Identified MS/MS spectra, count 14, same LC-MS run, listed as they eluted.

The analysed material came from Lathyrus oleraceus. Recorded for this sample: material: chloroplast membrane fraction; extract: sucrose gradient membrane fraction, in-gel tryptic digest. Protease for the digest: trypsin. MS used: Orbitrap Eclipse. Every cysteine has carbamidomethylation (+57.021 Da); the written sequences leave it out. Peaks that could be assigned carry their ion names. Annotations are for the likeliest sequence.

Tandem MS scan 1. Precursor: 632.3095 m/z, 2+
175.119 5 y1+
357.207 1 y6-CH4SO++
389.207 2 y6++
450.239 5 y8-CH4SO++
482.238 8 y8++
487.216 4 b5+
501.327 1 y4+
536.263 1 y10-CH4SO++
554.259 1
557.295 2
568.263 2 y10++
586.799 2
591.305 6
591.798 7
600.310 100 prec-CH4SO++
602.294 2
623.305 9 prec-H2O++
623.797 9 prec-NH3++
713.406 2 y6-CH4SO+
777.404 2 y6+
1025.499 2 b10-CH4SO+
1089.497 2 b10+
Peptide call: KGDADM[Oxidation]EAVRR
Conf.: high
Mass error: +0.6 ppm
Protein's organism: Pisum sativum

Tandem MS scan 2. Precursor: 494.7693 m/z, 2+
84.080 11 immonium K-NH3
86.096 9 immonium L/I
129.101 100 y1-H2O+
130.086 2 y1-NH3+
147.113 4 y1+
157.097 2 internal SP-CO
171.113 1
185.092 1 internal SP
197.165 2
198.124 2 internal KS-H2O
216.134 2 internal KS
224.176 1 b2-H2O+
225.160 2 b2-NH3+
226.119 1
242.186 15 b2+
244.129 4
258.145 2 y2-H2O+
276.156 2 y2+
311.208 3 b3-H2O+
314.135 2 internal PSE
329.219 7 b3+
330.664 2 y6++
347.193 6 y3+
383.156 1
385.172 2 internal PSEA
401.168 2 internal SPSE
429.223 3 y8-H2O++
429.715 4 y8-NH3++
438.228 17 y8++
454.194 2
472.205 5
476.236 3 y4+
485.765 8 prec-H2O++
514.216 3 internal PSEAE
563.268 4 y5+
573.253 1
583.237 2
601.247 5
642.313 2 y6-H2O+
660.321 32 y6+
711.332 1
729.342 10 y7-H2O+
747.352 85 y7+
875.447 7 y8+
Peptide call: IKSPSEAEK
Conf.: high
Mass error: +0.4 ppm
Protein's organism: Pisum sativum

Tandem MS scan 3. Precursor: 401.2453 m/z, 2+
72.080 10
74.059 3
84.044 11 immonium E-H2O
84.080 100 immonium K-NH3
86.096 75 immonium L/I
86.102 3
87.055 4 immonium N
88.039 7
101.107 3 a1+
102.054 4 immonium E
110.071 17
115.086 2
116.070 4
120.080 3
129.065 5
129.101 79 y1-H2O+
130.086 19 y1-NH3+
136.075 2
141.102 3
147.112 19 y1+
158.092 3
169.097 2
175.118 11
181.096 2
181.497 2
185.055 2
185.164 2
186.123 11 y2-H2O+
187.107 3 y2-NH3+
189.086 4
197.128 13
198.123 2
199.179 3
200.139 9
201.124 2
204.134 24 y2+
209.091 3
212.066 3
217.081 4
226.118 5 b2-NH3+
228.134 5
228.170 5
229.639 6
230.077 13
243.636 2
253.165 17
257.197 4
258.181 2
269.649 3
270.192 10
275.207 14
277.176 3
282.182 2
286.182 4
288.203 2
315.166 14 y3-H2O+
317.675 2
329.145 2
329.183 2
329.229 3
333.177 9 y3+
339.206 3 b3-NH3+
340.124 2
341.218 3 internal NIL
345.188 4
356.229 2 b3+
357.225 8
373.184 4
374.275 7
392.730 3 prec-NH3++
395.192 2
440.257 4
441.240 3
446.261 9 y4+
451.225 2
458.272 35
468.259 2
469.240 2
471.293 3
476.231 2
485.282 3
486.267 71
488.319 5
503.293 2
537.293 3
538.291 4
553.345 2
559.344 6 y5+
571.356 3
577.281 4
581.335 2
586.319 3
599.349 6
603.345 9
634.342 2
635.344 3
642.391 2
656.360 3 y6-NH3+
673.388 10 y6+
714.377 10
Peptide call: KNILEGK
Conf.: high
Mass error: +0.6 ppm
Another precursor seems to contribute: LRSEIDNVKK [z=3] - 270.192 b2+, 275.207 y2+, 357.225 b3+, 374.275 y3+, 486.267 b4+, 488.319 y4+, 599.349 b5+, 603.345 y5+, 714.377 b6+

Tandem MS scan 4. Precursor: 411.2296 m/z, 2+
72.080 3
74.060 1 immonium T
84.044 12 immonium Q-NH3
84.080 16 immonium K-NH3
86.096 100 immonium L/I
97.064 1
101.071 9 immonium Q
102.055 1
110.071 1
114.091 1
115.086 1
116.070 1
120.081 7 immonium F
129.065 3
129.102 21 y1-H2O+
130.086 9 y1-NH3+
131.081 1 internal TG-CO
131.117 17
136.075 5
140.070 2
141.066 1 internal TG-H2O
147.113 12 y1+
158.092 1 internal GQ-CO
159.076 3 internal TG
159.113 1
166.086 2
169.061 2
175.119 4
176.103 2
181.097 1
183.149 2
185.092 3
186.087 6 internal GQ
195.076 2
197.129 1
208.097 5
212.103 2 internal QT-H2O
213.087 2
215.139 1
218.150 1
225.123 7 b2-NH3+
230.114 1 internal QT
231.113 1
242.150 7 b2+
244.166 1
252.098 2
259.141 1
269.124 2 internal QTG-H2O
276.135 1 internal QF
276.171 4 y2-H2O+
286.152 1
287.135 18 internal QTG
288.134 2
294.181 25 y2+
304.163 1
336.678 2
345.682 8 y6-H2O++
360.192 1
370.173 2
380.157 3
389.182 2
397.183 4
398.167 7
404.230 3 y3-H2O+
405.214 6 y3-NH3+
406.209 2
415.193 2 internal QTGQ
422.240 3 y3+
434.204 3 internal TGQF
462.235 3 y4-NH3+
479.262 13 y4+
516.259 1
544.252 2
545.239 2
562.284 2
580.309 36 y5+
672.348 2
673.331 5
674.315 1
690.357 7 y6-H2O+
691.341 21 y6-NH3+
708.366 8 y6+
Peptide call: IQTGQFK
Conf.: high
Mass error: +0.4 ppm
Protein's organism: Pisum sativum

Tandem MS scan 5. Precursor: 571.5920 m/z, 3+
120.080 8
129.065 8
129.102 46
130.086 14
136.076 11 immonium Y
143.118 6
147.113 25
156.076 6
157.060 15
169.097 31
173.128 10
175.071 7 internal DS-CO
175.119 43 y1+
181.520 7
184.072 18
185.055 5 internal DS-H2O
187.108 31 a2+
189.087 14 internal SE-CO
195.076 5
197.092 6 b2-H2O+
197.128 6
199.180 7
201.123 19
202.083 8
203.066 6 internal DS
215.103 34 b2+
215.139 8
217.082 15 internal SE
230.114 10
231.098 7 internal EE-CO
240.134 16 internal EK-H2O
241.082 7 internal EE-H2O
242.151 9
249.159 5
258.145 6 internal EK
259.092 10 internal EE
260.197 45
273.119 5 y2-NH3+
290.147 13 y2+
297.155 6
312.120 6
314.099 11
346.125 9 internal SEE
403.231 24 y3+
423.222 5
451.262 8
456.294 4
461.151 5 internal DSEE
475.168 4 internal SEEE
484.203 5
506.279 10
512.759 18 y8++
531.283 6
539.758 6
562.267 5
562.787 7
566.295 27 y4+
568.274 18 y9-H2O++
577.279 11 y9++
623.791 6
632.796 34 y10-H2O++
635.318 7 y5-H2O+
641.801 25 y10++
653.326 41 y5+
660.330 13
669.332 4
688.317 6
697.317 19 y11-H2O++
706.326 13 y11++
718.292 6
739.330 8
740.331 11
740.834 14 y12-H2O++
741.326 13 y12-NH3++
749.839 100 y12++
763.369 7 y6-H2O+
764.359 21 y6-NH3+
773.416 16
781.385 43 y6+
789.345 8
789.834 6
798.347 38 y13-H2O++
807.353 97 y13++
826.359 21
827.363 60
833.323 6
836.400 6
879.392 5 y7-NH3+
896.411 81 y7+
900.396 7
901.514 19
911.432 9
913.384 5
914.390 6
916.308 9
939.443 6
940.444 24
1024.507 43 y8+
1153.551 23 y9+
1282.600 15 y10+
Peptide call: VDSEEEKDQSYIDR
Conf.: high
Mass error: +0.3 ppm
Protein's organism: Pisum sativum

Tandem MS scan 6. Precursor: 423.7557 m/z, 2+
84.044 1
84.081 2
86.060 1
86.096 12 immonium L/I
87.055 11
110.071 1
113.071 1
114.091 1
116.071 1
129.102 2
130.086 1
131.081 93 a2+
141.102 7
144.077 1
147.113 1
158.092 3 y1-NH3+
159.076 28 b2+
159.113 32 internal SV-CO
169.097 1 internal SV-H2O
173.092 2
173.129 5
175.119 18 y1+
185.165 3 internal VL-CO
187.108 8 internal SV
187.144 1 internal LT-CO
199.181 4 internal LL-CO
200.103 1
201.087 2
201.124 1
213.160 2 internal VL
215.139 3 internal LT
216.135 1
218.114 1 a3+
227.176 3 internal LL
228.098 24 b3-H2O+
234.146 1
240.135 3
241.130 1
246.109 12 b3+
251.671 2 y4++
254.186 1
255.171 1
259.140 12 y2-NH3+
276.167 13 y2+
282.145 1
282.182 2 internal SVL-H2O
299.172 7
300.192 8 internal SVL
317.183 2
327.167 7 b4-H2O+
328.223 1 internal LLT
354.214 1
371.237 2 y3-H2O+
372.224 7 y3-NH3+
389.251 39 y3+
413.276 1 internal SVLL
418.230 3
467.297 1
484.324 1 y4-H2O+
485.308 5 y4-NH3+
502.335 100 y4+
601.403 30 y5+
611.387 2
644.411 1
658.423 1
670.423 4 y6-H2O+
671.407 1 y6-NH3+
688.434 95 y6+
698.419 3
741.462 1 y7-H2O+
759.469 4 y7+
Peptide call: SASVLLTR
Conf.: high
Mass error: -0.3 ppm
Protein's organism: Pisum sativum

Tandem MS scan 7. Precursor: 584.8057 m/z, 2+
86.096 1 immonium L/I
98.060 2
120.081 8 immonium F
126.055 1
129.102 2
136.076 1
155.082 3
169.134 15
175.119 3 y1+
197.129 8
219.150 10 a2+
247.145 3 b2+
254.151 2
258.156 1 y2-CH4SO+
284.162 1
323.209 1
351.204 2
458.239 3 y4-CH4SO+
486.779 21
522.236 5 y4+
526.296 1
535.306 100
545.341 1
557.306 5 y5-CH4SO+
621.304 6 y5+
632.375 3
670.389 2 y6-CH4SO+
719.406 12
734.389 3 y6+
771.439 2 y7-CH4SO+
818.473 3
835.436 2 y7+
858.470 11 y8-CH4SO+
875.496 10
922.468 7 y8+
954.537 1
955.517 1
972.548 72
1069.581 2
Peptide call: VFSTLVAEM[Oxidation]R
Conf.: fairly high
Mass error: +0.9 ppm
Protein's organism: Pisum sativum
Another precursor seems to contribute: VPPGVSSGSILR [z=2] - 197.129 b2+, 351.204 b4+, 545.341 y5+, 632.375 y6+, 719.406 y7+, 818.473 y8+, 875.496 y9+, 972.548 y10+

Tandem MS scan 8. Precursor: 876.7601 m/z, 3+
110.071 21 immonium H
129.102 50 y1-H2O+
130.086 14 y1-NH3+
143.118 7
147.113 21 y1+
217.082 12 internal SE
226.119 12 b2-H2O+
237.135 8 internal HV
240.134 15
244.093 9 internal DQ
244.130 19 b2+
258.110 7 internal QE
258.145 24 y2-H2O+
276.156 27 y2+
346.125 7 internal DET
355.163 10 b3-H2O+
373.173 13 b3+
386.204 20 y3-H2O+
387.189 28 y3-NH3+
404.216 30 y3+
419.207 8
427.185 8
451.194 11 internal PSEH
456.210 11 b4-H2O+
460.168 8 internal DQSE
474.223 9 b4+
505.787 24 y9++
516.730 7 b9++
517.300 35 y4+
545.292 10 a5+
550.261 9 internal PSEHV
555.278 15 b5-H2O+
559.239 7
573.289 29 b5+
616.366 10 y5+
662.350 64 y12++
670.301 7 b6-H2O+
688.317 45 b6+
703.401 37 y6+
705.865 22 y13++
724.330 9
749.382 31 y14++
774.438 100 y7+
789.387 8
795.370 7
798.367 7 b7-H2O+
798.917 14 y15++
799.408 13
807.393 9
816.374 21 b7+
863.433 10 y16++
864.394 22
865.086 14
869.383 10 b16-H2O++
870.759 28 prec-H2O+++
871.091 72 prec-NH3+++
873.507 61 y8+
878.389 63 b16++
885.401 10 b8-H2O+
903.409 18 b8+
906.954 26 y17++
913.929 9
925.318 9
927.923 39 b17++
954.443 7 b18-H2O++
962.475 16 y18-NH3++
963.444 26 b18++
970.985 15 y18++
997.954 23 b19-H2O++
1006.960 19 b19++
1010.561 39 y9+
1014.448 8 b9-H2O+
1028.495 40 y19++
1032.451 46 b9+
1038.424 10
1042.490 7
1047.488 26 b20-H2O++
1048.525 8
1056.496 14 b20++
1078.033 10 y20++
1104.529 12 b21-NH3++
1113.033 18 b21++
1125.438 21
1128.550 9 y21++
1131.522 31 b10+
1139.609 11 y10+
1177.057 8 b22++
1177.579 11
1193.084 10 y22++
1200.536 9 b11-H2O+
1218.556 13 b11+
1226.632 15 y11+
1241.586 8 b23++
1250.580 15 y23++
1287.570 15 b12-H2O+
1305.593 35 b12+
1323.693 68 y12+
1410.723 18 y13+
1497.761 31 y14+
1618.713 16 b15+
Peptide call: KDETVDQSEVSSPSEHVASVIQEK
Conf.: high
Mass error: +0.9 ppm
Protein's organism: Pisum sativum

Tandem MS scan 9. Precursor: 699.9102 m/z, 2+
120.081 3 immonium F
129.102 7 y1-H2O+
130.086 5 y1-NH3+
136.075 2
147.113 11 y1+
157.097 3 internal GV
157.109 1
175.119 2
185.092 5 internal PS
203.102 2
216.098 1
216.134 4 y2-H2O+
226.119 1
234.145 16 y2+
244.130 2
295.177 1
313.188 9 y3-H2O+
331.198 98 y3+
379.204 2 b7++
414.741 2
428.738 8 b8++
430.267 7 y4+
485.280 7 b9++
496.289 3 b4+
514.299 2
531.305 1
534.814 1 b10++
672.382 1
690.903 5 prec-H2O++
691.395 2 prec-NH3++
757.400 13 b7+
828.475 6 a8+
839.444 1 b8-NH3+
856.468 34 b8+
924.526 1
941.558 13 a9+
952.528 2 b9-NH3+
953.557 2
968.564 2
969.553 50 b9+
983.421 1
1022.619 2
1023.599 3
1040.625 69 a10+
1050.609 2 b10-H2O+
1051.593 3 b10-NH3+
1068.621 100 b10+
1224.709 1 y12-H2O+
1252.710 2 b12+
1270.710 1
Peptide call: RPLEGFGVLVPSK
Conf.: high
Mass error: +2.0 ppm
Protein's organism: Pisum sativum

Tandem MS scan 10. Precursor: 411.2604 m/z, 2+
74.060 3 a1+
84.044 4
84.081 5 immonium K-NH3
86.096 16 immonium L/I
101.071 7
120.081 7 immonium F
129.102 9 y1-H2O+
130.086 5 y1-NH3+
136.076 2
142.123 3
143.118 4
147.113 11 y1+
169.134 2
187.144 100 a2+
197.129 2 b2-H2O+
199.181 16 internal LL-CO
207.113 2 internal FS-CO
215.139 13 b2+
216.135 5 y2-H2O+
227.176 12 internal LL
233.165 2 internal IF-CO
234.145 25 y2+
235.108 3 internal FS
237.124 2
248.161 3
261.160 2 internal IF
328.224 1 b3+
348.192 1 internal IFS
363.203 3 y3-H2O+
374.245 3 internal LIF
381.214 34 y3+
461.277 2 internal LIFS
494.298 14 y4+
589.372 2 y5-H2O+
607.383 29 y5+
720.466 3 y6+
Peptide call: TLLIFSK
Conf.: high
Mass error: +0.5 ppm

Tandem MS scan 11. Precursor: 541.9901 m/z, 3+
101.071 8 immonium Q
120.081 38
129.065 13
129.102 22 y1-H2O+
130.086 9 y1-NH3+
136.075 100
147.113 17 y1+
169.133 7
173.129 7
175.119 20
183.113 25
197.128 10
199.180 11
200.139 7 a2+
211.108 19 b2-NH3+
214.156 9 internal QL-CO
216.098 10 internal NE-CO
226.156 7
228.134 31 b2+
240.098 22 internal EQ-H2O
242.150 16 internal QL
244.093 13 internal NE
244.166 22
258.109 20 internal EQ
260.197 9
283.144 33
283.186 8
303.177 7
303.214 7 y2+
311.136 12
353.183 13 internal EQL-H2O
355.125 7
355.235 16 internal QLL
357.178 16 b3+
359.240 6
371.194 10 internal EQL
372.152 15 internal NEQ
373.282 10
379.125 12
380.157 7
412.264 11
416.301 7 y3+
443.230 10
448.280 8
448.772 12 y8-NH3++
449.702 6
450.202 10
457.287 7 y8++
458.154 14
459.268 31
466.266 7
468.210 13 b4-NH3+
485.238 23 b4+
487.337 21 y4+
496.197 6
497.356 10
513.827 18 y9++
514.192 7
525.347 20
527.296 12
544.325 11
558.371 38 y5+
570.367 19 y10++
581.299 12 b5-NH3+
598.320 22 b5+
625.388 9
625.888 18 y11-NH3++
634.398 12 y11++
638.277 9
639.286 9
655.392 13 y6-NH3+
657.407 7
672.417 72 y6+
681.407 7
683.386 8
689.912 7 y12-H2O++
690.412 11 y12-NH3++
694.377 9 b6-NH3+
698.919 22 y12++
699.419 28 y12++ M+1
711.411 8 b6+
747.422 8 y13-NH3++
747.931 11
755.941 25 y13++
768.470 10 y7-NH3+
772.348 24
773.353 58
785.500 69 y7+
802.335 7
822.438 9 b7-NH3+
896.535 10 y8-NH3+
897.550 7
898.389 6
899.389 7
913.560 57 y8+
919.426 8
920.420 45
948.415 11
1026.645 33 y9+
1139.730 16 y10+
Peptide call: LNEQLLQINAALRK
Conf.: high
Mass error: +1.0 ppm
Protein's organism: Pisum sativum

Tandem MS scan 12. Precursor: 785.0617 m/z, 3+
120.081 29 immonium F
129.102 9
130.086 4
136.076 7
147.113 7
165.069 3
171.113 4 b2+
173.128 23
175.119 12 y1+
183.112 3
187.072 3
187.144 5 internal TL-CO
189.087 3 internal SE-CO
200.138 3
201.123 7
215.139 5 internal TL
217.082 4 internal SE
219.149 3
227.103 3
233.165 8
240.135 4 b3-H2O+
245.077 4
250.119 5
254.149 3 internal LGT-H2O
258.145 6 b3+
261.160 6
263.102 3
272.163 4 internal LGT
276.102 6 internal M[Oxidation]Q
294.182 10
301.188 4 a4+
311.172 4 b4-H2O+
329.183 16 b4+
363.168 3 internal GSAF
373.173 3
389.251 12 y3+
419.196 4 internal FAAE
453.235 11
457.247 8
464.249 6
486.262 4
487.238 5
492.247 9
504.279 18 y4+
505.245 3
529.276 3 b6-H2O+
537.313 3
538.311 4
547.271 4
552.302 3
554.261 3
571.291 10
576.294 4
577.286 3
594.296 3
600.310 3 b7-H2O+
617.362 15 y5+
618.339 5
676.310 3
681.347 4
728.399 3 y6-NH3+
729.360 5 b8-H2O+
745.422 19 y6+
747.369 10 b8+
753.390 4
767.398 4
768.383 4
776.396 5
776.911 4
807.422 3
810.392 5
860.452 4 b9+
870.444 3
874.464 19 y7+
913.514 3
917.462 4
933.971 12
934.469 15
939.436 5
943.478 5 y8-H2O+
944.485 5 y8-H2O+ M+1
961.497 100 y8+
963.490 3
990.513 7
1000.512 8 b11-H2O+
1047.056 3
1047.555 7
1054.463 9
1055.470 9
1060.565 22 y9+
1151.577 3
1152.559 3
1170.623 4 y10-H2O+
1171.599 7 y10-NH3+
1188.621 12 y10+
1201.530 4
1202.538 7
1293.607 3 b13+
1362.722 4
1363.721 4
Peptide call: IGSAFAAELGTM[Oxidation]QVSEQIDTLR
Conf.: high
Mass error: +0.1 ppm
Protein's organism: Pisum sativum

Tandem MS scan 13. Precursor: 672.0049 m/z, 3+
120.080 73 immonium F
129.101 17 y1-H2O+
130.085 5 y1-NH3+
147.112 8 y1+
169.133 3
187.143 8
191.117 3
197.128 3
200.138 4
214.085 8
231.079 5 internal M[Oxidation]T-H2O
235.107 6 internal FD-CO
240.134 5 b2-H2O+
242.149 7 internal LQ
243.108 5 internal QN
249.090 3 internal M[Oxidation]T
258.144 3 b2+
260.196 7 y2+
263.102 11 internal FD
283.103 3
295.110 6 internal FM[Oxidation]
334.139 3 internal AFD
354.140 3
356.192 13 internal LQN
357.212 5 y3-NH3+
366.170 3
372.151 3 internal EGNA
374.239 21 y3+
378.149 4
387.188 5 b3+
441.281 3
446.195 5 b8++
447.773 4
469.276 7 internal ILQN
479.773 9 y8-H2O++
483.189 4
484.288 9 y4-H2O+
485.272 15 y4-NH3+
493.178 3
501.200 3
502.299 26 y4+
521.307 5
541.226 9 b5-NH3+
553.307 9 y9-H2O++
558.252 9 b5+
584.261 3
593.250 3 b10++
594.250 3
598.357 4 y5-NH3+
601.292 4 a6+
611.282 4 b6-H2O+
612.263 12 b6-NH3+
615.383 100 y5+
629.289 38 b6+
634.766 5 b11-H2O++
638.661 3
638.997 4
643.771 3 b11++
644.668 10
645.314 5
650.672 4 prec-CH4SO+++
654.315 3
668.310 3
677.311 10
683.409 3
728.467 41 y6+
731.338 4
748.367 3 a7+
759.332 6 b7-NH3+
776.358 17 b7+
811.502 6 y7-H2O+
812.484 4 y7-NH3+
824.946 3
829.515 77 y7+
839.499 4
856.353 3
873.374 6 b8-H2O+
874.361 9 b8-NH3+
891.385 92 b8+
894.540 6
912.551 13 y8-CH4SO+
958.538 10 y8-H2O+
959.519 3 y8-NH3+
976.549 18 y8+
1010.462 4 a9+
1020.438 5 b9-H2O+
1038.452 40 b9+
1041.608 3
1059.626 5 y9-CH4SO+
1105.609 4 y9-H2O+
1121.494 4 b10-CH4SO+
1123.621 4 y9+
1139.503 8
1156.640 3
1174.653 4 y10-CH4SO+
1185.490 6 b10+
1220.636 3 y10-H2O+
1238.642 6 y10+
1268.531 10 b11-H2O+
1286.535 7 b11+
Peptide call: KEEGNAFDFM[Oxidation]TILQNLK
Conf.: high
Mass error: +2.6 ppm
Protein's organism: Pisum sativum

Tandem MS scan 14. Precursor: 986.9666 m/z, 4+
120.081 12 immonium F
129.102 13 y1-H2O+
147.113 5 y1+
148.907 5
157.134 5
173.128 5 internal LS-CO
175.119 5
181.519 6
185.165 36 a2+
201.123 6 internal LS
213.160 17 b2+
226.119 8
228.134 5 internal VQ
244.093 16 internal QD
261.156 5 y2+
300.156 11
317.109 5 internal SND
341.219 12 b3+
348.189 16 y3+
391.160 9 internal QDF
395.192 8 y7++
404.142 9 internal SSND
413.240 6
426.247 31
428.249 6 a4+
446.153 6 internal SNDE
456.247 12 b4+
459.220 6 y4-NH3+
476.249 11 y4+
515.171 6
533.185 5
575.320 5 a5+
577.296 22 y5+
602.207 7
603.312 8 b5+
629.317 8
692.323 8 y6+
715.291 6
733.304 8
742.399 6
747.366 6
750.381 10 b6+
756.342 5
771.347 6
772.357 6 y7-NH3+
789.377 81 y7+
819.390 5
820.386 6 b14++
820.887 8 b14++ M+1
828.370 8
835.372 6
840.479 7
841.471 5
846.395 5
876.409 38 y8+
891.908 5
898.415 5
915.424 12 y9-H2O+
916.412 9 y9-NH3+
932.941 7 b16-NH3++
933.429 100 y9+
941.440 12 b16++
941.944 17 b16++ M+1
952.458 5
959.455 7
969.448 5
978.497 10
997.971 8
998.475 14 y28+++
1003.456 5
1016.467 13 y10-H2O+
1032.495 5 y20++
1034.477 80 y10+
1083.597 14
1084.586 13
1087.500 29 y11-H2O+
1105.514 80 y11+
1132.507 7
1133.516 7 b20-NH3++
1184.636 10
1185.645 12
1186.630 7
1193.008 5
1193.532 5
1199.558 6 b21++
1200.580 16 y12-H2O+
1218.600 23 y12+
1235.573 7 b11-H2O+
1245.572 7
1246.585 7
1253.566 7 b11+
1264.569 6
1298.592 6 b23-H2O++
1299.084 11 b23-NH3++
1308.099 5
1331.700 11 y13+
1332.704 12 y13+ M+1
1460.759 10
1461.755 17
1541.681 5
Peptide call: LVQDFFSDDSVKEELELSSNDESLLATGSPDTQSNK
Conf.: high
Mass error: +1.0 ppm
Protein's organism: Pisum sativum